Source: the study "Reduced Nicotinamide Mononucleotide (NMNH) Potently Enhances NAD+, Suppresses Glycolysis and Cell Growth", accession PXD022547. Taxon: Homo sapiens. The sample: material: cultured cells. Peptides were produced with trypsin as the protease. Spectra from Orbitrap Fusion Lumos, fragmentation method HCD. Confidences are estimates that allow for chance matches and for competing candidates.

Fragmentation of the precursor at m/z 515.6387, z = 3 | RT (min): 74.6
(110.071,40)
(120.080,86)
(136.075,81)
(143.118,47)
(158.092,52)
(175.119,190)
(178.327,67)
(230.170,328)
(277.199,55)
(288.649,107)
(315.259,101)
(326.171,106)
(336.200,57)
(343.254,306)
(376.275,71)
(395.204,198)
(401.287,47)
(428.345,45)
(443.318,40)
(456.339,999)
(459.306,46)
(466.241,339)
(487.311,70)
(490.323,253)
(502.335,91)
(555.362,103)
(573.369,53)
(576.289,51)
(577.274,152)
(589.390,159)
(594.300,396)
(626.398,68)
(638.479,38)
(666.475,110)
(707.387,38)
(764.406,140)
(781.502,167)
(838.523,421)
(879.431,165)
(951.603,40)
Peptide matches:
- (tmt)-ILPLDGLQAGYR, probability 99%
Mods: a TMT 6/10/11-plex tag on the N-terminus
Elemental formula: C68[13C]4H118N17[15N]O19
Theoretical neutral mass: 1543.8925 Da
Intensity explained: 74%
Bond coverage: 9 of 11
From protein: 1-phosphatidylinositol 4,5-bisphosphate phosphodiesterase beta-4 (PLCB4, Q15147)
Position in protein: 786-797
Fragment assignments: 136.08 -> Y immonium, 158.09 -> y(1)-NH3, 175.12 -> y(1), 230.17 -> whole tag, 315.26 -> a(1), 326.17 -> int(PLD), 343.25 -> b(1), 395.20 -> y(3), 428.35 -> a(2), 456.34 -> b(2), 466.24 -> y(4), 577.27 -> y(5)-NH3, 594.30 -> y(5), 638.48 -> a(4), 666.48 -> b(4), 707.39 -> y(6), 764.41 -> y(7), 781.50 -> b(5), 838.52 -> b(6), 879.43 -> y(8), 951.60 -> b(7)